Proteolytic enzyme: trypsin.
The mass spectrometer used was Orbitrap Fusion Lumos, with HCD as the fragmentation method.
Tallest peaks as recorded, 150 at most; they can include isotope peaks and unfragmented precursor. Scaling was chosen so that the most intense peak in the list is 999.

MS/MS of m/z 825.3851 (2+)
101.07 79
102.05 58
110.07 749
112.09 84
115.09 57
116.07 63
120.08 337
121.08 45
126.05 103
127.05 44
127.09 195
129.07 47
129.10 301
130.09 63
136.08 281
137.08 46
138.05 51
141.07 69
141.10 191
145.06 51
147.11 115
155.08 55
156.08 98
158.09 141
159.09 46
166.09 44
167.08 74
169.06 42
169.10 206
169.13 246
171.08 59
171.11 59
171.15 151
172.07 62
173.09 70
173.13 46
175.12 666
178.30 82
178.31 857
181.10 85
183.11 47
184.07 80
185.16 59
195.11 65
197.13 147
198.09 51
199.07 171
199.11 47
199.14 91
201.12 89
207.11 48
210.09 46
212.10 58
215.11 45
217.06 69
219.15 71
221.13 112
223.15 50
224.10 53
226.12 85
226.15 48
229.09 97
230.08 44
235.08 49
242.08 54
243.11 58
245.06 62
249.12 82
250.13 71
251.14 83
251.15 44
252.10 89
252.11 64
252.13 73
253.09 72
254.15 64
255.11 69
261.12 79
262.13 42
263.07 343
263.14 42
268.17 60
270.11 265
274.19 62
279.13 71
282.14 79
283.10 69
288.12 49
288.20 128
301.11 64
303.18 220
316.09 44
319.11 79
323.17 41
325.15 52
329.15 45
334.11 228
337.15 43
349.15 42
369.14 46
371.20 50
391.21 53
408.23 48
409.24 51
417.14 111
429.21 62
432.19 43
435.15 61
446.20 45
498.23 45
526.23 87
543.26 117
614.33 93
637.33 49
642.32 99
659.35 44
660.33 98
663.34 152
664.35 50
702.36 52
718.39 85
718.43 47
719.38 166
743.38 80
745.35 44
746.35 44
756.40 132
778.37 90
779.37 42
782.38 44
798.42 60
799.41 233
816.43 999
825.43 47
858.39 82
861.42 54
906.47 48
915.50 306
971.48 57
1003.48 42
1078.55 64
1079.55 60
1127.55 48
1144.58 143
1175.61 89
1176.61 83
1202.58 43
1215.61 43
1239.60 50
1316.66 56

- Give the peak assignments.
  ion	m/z
immonium R-NH3	112.09
immonium F	120.08
immonium F isotope	121.08
y1-NH3	158.09
y1	175.12
b2-CH4SO	199.07
b2-H2O	245.06
b2	263.07
b3-CH4SO	270.11
y2	274.19
int(PPS)	282.14
int(DAT)	288.12
int(AND)	301.11
b3-H2O	316.09
int(NDV)	329.15
b3	334.11
int(SFN)	349.15
y3-NH3	371.20
b4-H2O	417.14
int(PPSF)	429.21
b4	435.15
int(PSFN)	446.20
int(PPSFN)	543.26
int(PPSFNV)	642.32
y6-NH3	702.36
y6	719.38
y7-H2O	798.42
y7-NH3	799.41
y7	816.43
y8	915.50
y10-NH3	1127.55
y10	1144.58
y11	1215.61
y12	1316.66

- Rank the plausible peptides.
  1) M(ox)DATANDVPPSFNVR (0.99)

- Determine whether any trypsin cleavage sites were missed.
  None present.

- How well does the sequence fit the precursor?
  m/z (calc) = 825.3830; error = +2.5 ppm.

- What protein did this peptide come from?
  Protein disulfide-isomerase (O3P69_001860, A0AAW0V432), residues 417 to 431 (shared; other genes: 1).

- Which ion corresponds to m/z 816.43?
  That peak, m/z 816.43, is y7: the last 7 residues (PPSFNVR), charge 1+.